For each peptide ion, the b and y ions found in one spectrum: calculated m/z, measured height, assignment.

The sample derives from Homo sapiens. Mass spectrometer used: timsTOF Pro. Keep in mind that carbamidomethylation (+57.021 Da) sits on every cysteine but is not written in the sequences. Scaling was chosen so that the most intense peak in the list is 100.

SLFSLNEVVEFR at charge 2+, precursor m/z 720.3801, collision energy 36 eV
pk 550.298 50 [y4]
pk 778.409 81 [y6]
pk 892.452 45 [y7]
pk 1005.536 26 [y8]
pk 1092.568 100 [y9]
pk 1239.637 46 [y10]

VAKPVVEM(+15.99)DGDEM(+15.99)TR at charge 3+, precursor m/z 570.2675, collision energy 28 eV
pk 276.167 78 [y2]
pk 362.224 63 [b7^2+]
pk 493.255 61 [b9^2+]
pk 495.329 52 [b5]
pk 552.245 83 [y4]
pk 558.203 58 [y9^2+]
pk 594.397 47 [b6]
pk 607.737 43 [y10^2+]
pk 667.272 46 [y5]
pk 723.440 32 [b7]
pk 724.293 41 [y6]
pk 769.845 49 [y13^2+]
pk 805.363 46 [y14^2+]
pk 839.320 48 [y7]
pk 985.502 60 [b9]
pk 986.355 100 [y8]
pk 1115.398 49 [y9]

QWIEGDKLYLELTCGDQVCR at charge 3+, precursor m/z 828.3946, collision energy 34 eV
pk 315.145 51 [b2]
pk 335.150 41 [y2]
pk 428.229 74 [b3]
pk 434.218 49 [y3]
pk 447.681 48 [y7^2+]
pk 498.205 100 [y8^2+]
pk 554.747 49 [y9^2+]
pk 562.277 68 [y4]
pk 614.293 47 [b5]
pk 619.269 61 [y10^2+]
pk 623.827 49 [b10^2+]
pk 677.304 51 [y5]
pk 688.348 75 [b11^2+]
pk 729.320 47 [b6]
pk 734.325 47 [y6]
pk 744.890 63 [b12^2+]
pk 795.414 84 [b13^2+]
pk 813.884 67 [y13^2+]
pk 857.415 34 [b7]
pk 894.356 54 [y7]
pk 935.445 75 [y15^2+]
pk 961.454 60 [b16^2+]
pk 963.956 58 [y16^2+]
pk 970.499 47 [b8]
pk 995.403 69 [y8]
pk 1028.477 99 [y17^2+]
pk 1085.019 61 [y18^2+]
pk 1108.487 48 [y9]
pk 1178.059 51 [y19^2+]
pk 1237.530 15 [y10]

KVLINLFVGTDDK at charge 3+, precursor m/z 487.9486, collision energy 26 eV
pk 262.140 55 [y2]
pk 454.339 61 [b4]
pk 478.214 64 [y4]
pk 535.236 50 [y5]
pk 568.382 44 [b5]
pk 634.304 48 [y6]
pk 681.466 100 [b6]
pk 781.373 37 [y7]
pk 828.534 47 [b7]

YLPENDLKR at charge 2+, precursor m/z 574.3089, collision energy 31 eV
pk 277.155 51 [b2]
pk 303.214 30 [y2]
pk 531.325 34 [y4]
pk 645.368 34 [y5]
pk 732.320 30 [b6]
pk 774.410 46 [y6]
pk 871.463 100 [y7]

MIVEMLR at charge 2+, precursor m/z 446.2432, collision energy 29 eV
pk 245.132 18 [b2]
pk 288.203 12 [y2]
pk 419.243 22 [y3]
pk 473.243 19 [b4]
pk 548.286 100 [y4]
pk 647.354 78 [y5]

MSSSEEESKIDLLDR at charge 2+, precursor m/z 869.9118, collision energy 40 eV
pk 516.314 60 [y4]
pk 631.341 100 [y5]
pk 744.425 59 [y6]
pk 872.520 52 [y7]
pk 1088.595 69 [y9]
pk 1223.510 54 [b11]
pk 1346.680 85 [y11]

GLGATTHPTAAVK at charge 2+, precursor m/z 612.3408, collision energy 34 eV
pk 228.134 60 [b3]
pk 586.356 100 [y6]
pk 638.326 61 [b7]
pk 723.415 14 [y7]
pk 824.462 12 [y8]
pk 907.463 76 [b10]
pk 925.510 28 [y9]
pk 978.500 52 [b11]
pk 996.547 17 [y10]
pk 1053.569 25 [y11]
pk 1077.569 48 [b12]

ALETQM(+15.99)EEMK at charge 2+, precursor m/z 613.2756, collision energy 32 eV
pk 278.153 100 [y2]
pk 314.171 65 [b3]
pk 536.238 61 [y4]
pk 683.274 87 [y5]
pk 811.332 67 [y6]
pk 819.355 71 [b7]
pk 912.380 50 [y7]
pk 948.398 19 [b8]
pk 1041.423 55 [y8]
pk 1154.507 45 [y9]

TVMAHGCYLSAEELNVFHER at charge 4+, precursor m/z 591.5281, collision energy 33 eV
pk 332.164 39 [b3]
pk 401.204 71 [y6^2+]
pk 403.201 80 [b4]
pk 441.220 61 [y3]
pk 522.267 65 [y8^2+]
pk 540.260 30 [b5]
pk 586.788 100 [y9^2+]
pk 588.289 77 [y4]
pk 597.281 37 [b6]
pk 665.823 61 [y11^2+]
pk 687.357 59 [y5]
pk 757.312 47 [b7]
pk 801.400 49 [y6]
pk 888.408 39 [b16^2+]
pk 914.484 28 [y7]
pk 920.375 33 [b8]
pk 980.952 39 [y16^2+]
pk 1033.459 38 [b9]
pk 1043.527 22 [y8]
pk 1120.491 10 [b10]
pk 1172.569 16 [y9]
pk 1243.607 34 [y10]
pk 1330.639 33 [y11]

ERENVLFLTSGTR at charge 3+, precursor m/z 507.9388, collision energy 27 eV
pk 333.188 41 [y3]
pk 415.194 44 [b3]
pk 420.220 39 [y4]
pk 501.274 61 [b8^2+]
pk 521.268 43 [y5]
pk 529.237 100 [b4]
pk 628.305 28 [b5]
pk 634.352 42 [y6]
pk 741.389 20 [b6]
pk 781.420 41 [y7]
pk 888.457 33 [b7]
pk 894.504 54 [y8]

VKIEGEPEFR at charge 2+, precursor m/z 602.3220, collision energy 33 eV
pk 228.171 77 [b2]
pk 322.187 77 [y2]
pk 341.255 41 [b3]
pk 548.283 51 [y4]
pk 677.325 48 [y5]
pk 734.347 61 [y6]
pk 863.389 91 [y7]
pk 882.457 38 [b8]
pk 976.473 100 [y8]
pk 1104.568 31 [y9]

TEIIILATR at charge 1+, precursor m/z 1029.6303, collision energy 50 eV
pk 457.266 87 [b4]
pk 460.288 81 [y4]
pk 570.350 100 [b5]
pk 683.434 59 [b6]
pk 799.540 69 [y7]
pk 855.519 84 [b8]

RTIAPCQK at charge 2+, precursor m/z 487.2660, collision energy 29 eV
pk 275.171 99 [y2]
pk 371.240 82 [b3]
pk 442.277 100 [b4]
pk 532.255 59 [y4]
pk 539.330 76 [b5]
pk 603.292 75 [y5]
pk 699.361 99 [b6]
pk 716.376 74 [y6]
pk 827.419 62 [b7]